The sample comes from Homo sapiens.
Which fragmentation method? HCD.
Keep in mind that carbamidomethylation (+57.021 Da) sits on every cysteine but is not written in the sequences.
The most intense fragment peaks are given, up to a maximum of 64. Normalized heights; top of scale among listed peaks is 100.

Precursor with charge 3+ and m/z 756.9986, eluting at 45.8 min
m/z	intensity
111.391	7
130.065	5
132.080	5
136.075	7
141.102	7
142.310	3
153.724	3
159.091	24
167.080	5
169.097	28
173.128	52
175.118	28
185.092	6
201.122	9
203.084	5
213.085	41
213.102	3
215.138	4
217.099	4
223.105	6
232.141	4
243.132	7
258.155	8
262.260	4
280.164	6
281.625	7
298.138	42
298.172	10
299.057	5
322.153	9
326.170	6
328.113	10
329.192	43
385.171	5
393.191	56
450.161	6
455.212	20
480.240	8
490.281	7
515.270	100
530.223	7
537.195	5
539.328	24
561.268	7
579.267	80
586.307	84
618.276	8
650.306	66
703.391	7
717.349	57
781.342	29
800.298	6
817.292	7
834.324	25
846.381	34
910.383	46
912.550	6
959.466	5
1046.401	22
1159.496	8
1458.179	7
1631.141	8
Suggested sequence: SLPAESYGNDPDIEMAWAM[Oxidation]R
Confidence: almost certain, 99%
Modifications: oxidation on M19 | Precursor mass error: -3.9 ppm | Intensity explained: 71% | Cleavages seen: 10 of 19 | Taxon: Homo sapiens | Neutral mass: 2267.974 Da | Residues whose order the peaks leave open: S1-L2, A4-D10, P11-I13
Peak assignments:
136.075,Y immonium
159.091,W immonium
173.128,a2
175.118,y1
201.122,b2
258.155,y2-CH4SO
280.164,b3-H2O
281.625,y4-NH3^2
298.138,PAE internal
298.172,b3
322.153,y2
326.170,PDI internal
328.113,DPD internal
329.192,y3-CH4SO
385.171,PAES internal
393.191,y3
450.161,YGND internal
455.212,PDIE internal
480.240,b5-H2O
515.270,y4-CH4SO
579.267,y4
586.307,y5-CH4SO
618.276,y10^2
650.306,y5
717.349,y6-CH4SO
781.342,y6
910.383,y7
959.466,y8-CH4SO